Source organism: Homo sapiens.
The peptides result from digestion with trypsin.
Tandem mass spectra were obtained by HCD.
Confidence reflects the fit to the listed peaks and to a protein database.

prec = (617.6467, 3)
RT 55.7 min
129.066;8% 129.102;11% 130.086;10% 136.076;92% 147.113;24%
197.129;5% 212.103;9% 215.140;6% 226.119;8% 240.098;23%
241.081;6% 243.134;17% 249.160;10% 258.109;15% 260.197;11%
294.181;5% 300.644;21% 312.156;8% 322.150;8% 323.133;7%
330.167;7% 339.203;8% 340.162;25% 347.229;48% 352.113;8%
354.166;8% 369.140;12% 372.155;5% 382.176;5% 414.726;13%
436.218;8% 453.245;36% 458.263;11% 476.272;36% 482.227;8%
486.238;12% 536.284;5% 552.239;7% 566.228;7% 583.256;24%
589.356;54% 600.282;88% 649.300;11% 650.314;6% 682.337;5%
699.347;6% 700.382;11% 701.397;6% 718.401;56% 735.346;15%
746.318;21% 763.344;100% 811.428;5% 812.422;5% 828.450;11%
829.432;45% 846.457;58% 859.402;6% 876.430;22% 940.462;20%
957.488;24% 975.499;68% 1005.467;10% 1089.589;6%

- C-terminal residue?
  The residue is lysine (K).

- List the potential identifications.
  NPQIM(+15.99)YLEQELESLK - 0.99

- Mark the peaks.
  * 129.10 = y1-H2O
* 130.09 = y1-NH3
* 136.08 = imm Y
* 147.11 = y1
* 212.10 = b2
* 215.14 = internal LE-CO
* 226.12 = internal PQ
* 240.10 = internal EQ-H2O
* 243.13 = internal LE
* 258.11 = internal EQ
* 260.20 = y2
* 312.16 = internal LES-H2O
* 322.15 = b3-H2O
* 323.13 = b3-NH3
* 330.17 = internal LES
* 339.20 = internal PQI
* 340.16 = b3
* 347.23 = y3
* 414.73 = y7-H2O 2+
* 436.22 = b4-NH3
* 453.25 = b4
* 458.26 = y4-H2O
* 476.27 = y4
* 486.24 = internal PQIM(+15.99)
* 536.28 = y9-NH3 2+
* 583.26 = b5-NH3
* 589.36 = y5
* 600.28 = b5
* 649.30 = internal PQIM(+15.99)Y
* 699.35 = b6-CH4SO
* 700.38 = y6-H2O
* 718.40 = y6
* 735.35 = a6
* 746.32 = b6-NH3
* 763.34 = b6
* 828.45 = y7-H2O
* 829.43 = y7-NH3
* 846.46 = y7
* 859.40 = b7-NH3
* 876.43 = b7
* 957.49 = y8-H2O
* 975.50 = y8
* 1005.47 = b8

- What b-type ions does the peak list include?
  b2, b3, b4, b5, b6, b7 and b8.